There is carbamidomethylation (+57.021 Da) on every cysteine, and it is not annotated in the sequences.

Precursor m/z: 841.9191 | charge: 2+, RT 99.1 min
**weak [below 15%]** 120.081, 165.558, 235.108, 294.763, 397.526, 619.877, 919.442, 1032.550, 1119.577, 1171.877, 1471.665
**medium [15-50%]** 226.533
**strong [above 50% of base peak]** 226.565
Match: FSIDTSILEEMLER (confidence 90%)
Mods: none
Formula: C73H119N17O26S
Mass error: +0.2 ppm
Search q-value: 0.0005
Organism: Fervidobacterium gondwanense
Observed mass: 1681.824 Da
Order not fixed by the main ion series: F1-S2, I3-T5, L8-R14
Explained peaks:
- 919.44: y(7)+
- 1032.55: y(8)+
- 1119.58: y(9)+
- 235.11: b(2)+
- 120.08: imm(F)

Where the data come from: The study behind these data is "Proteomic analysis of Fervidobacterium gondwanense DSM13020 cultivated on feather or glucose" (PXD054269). Taxon: Fervidobacterium gondwanense DSM 13020. Digestion: trypsin. The measurements were made on Orbitrap Exploris 480.